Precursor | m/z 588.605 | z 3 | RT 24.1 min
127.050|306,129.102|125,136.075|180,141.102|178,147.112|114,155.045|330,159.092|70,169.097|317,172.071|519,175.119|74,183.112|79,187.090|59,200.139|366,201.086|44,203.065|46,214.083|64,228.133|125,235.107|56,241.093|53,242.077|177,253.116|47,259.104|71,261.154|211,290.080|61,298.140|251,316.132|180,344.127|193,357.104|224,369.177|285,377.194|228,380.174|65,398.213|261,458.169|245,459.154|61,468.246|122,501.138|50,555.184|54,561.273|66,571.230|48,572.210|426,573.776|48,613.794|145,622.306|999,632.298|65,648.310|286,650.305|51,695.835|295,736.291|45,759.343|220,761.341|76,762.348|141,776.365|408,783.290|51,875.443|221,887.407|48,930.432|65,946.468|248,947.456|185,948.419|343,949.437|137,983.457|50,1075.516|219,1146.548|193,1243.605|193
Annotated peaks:
| m/z | ion |
|---|---|
| 129.102 | y1-H2O |
| 136.075 | Imm-Y |
| 141.102 | PA-CO internal |
| 147.112 | y1 |
| 155.045 | b2-NH3 |
| 169.097 | PA internal |
| 172.071 | b2 |
| 200.139 | VQ-CO internal |
| 201.086 | AE internal |
| 203.065 | SD internal |
| 228.133 | VQ internal |
| 241.093 | b3-H2O |
| 242.077 | b3-NH3 |
| 259.104 | b3 |
| 261.154 | y2 |
| 298.140 | PAE internal |
| 357.104 | b4-NH3 |
| 369.177 | PAEA internal |
| 380.174 | y6-NH3++ |
| 398.213 | y3 |
| 468.246 | PAEAV internal |
| 561.273 | y4 |
| 573.776 | y10++ |
| 613.794 | y11-NH3++ |
| 622.306 | y11++ |
| 648.310 | y5 |
| 695.835 | y12++ |
| 759.343 | y6-NH3 |
| 776.365 | y6 |
| 875.443 | y7 |
| 946.468 | y8 |
| 1075.516 | y9 |
| 1146.548 | y10 |
| 1243.605 | y11 |
Plausible peptides:
1) GNSDFPAEAVQSYHNK - near certain, 99%
Modified residues: none; Chemical formula: C76H110N22O27; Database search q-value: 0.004; Precursor neutral mass: 1762.793 Da

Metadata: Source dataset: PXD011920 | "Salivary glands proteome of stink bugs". Recorded for this sample: material: salivary glands (mature females); extract: soluble protein, trypsin digest. The peptides come from proteins digested with trypsin. Measurements were performed with Q Exactive Plus as the instrument.